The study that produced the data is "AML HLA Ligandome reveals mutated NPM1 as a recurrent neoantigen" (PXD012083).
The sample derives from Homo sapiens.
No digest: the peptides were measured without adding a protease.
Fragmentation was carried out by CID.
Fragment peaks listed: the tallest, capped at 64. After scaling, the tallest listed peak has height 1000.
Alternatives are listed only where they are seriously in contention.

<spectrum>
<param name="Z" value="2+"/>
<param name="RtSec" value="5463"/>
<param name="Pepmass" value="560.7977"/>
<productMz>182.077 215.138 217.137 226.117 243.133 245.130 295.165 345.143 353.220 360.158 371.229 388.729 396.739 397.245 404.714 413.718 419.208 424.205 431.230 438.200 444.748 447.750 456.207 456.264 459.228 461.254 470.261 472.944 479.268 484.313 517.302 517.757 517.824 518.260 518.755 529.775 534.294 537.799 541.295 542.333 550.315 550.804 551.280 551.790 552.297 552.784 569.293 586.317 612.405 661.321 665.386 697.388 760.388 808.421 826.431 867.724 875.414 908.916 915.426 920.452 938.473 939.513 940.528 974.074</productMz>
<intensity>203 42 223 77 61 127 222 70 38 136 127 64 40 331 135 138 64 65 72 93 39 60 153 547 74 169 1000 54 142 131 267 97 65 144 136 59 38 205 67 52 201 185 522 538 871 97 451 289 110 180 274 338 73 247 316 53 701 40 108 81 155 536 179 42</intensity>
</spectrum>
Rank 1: [-17.0265]-QTDKLKELY
P(correct): 99%
Modifications: cyclisation to pyroglutamate on the N-terminus
Molecular formula: C51H81N11O17
Calculated monoisotopic mass: 1119.5812 Da
Precursor mass error: -0.3 ppm
Share of listed intensity explained: 56%
Bonds covered: 6 of 8
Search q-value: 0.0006
Source protein: Signal recognition particle subunit SRP72 (SRP72, O76094)
Protein positions: 107-115
Species: Homo sapiens
Precursor neutral mass: 1119.581 Da
Assigned peaks:
mz,ion
215.138,EL-CO internal
243.133,EL internal
295.165,y2
353.220,LKE-H2O internal
371.229,LKE internal
388.729,y6-NH3^2
397.245,y6^2
404.714,b7-H2O^2
413.718,b7^2
424.205,y3
438.200,b4-H2O
456.207,b4
461.254,b8-H2O^2
470.261,b8^2
484.313,LKEL internal
534.294,y4-H2O
541.295,a5
551.280,b5-H2O
551.790,parent-H2O^2
552.297,y4
569.293,b5
665.386,y5
697.388,b6
808.421,b7-H2O
826.431,b7
939.513,b8